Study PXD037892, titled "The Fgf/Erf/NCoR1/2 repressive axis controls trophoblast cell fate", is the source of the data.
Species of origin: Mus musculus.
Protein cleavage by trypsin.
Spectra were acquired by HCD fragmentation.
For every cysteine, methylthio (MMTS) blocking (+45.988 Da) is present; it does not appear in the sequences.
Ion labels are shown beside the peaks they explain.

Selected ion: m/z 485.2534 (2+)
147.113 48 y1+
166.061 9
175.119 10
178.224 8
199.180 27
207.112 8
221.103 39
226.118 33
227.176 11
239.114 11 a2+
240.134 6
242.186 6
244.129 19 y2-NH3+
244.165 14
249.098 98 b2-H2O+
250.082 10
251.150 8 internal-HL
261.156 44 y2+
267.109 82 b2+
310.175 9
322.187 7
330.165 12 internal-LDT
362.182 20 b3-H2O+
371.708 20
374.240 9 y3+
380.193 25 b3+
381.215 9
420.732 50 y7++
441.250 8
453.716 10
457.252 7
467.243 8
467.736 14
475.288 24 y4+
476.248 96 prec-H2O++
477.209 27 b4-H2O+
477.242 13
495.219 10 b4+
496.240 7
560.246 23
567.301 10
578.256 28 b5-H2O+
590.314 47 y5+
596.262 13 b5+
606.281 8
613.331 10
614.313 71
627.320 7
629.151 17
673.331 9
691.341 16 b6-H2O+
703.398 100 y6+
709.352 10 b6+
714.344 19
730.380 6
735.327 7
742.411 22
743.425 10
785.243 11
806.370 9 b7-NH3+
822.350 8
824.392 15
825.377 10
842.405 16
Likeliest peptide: EHLDTLNK - very strong, 99%
Modified residues: none; Elemental formula: C41H68N12O15; Calculated mass: 968.4927 Da; Precursor error: -0.5 ppm; Intensity explained: 58%; Precursor neutral mass: 968.492 Da